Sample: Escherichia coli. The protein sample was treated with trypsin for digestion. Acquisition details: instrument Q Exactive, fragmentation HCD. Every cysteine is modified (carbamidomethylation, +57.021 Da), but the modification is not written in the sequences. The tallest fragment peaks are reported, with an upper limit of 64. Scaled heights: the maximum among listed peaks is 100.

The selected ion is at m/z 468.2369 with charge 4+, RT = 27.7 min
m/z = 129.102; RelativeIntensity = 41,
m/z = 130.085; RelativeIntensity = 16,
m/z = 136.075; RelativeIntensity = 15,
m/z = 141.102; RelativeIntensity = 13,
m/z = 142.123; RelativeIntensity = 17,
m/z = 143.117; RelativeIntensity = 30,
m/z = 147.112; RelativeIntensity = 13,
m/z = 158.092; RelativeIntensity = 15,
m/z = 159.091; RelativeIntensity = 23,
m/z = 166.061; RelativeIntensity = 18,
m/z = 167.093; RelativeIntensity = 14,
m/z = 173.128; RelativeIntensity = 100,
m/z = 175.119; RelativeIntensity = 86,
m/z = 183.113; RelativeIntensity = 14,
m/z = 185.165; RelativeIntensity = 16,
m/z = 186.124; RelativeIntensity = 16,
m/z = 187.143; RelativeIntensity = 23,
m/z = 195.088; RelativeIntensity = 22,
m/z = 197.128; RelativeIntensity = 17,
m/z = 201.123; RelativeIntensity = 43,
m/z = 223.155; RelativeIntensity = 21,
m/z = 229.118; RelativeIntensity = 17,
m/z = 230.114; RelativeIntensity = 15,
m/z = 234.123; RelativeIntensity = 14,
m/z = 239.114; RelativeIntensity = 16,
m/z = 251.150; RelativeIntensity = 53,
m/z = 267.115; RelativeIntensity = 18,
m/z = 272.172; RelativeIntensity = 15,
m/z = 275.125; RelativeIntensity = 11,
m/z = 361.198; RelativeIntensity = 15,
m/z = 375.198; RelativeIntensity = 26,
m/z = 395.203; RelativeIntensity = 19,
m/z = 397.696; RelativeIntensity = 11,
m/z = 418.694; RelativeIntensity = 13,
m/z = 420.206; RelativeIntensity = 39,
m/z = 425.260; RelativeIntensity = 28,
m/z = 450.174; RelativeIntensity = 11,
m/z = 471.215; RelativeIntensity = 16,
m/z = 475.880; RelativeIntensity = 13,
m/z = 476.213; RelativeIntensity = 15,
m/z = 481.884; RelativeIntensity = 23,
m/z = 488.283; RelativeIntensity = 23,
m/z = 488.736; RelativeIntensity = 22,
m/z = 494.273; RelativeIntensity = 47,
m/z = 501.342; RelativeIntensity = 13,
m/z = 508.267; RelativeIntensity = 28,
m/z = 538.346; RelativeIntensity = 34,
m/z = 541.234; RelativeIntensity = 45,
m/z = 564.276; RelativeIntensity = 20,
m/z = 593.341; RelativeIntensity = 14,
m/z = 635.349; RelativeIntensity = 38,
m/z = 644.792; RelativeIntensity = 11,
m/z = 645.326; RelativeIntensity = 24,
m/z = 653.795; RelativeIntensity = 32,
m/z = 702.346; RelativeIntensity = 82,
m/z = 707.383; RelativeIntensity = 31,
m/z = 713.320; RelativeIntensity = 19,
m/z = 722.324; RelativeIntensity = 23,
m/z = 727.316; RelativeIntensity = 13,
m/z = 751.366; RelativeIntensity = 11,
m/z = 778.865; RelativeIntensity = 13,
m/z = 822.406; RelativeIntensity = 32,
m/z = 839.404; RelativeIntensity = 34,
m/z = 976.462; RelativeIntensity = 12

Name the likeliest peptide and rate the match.
ITVLHTNDHHGHFWR (secure)

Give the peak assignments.
m/z 175.119: y1
m/z 702.346: y5
m/z 420.206: y6^2
m/z 839.404: y6
m/z 653.795: y10^2
m/z 508.267: y3
m/z 645.326: y4
m/z 159.091: immonium W
m/z 187.143: a2
m/z 481.884: y11^3
m/z 722.324: y11^2
m/z 488.736: y7^2
m/z 713.320: y11-H2O^2
m/z 197.128: b2-H2O
m/z 471.215: int HFW
m/z 361.198: y2
m/z 158.092: y1-NH3
m/z 778.865: y12^2
m/z 976.462: y7
m/z 644.792: y10-H2O^2

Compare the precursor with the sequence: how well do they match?
Compared with the calculated m/z (468.2368), the error amounts to +0.1 ppm.

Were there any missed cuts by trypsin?
Missed sites: 0.

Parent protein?
Protein UshA (ushA, P07024), residues 34 to 48.